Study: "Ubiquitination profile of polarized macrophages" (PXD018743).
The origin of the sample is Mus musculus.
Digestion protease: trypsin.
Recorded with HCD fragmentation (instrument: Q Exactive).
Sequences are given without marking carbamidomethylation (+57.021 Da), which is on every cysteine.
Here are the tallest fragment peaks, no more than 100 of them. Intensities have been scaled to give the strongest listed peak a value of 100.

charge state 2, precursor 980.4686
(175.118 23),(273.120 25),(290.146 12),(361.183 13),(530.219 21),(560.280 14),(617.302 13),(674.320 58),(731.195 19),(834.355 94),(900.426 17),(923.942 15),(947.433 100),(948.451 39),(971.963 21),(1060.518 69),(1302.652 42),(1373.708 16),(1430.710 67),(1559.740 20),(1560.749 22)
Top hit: SGQQEGAK[+114.0429]LLCGGGAAADR
Chance of being right: 99%
Not ruled out: none
Modifications: a diglycine remnant of ubiquitin on K8; Elemental formula: C77H130N28O30S; Precursor error: -0.1 ppm; Cleavages seen: 14 of 18; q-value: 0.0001
Assignments: 175.118 y1, 273.120 b3, 290.146 y2, 361.183 y3, 530.219 b5, 560.280 y6, 617.302 y7, 674.320 y8, 834.355 y9, 900.426 b8, 947.433 y10, 971.963 prec-NH3++, 1060.518 y11, 1302.652 y12, 1373.708 y13, 1430.710 y14, 1559.740 y15, 1560.749 y15 isotope